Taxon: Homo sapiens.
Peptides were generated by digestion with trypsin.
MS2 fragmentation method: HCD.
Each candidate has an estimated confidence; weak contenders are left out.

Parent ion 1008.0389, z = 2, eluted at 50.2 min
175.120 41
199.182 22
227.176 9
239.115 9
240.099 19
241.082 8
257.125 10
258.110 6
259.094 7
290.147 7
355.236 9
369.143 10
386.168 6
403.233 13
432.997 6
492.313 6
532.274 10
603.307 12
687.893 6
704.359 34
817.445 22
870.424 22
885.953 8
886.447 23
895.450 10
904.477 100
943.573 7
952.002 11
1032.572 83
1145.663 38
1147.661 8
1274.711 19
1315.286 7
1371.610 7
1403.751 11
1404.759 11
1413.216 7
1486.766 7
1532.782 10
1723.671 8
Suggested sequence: LLQQEEEIKSLTAEIDR
Conf.: 99%
Modified residues: none
Precursor mass error: +2.5 ppm
Intensity explained: 80%
Backbone bonds with an ion: 15 of 16
From protein: Arginine--tRNA ligase, cytoplasmic (RARS1, P54136)
Residues: 12-28
Species: Homo sapiens
Precursor neutral mass: 2014.063 Da
Fragment matches: y1 (175.12) | a2 (199.18) | b2 (227.18) | int(QE-H2O) (240.10) | int(EE-H2O) (241.08) | int(QQ) (257.13) | int(QE) (258.11) | int(EE) (259.09) | y2 (290.15) | b3 (355.24) | int(QQE) (386.17) | y3 (403.23) | y4 (532.27) | y5 (603.31) | y6 (704.36) | y7 (817.45) | b7 (870.42) | y15-H2O^2 (885.95) | y8 (904.48) | y9 (1032.57) | y10 (1145.66) | y11 (1274.71) | y12 (1403.75) | y12 13C (1404.76) | y13 (1532.78)